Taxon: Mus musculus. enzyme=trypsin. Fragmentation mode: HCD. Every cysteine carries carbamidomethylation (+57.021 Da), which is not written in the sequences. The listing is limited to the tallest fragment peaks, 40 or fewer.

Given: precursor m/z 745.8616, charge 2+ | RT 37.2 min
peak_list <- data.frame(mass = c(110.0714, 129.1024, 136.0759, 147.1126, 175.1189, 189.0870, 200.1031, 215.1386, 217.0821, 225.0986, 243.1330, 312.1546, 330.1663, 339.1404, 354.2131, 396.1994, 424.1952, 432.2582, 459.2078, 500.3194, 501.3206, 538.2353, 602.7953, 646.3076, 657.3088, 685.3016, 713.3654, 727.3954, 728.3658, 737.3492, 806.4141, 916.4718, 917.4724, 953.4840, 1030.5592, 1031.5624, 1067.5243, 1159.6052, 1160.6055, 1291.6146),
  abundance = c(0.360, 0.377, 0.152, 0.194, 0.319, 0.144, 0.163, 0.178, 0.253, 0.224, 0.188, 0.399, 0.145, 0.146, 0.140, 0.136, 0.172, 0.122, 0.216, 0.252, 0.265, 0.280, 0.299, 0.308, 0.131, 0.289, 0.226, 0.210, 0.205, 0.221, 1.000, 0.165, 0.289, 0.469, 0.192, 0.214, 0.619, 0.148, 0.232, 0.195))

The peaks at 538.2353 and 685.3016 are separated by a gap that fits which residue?
The spacing of 147.0663 matches phenylalanine (F), whose residue mass is 147.0684.

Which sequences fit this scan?
  AQSHNFPNYGLSR (confident)

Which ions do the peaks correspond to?
ion	m/z
imm H	110.07
imm Y	136.08
y1	175.12
b2	200.10
int. SH	225.10
int. SHN	339.14
a4	396.20
b4	424.20
y4	432.26
b5	538.24
y10++	602.80
y11++	646.31
a6	657.31
b6	685.30
p-NH3++	737.35
y7	806.41
y8	953.48
y9	1067.52
y11	1291.61
Likely co-fragmented peptide: DTIEIDTEAPQKK, 2+, precursor 744.38. Ions: y1 147.11, b2 217.08, b3 330.17, b4 459.21, y4 500.32, y8 916.47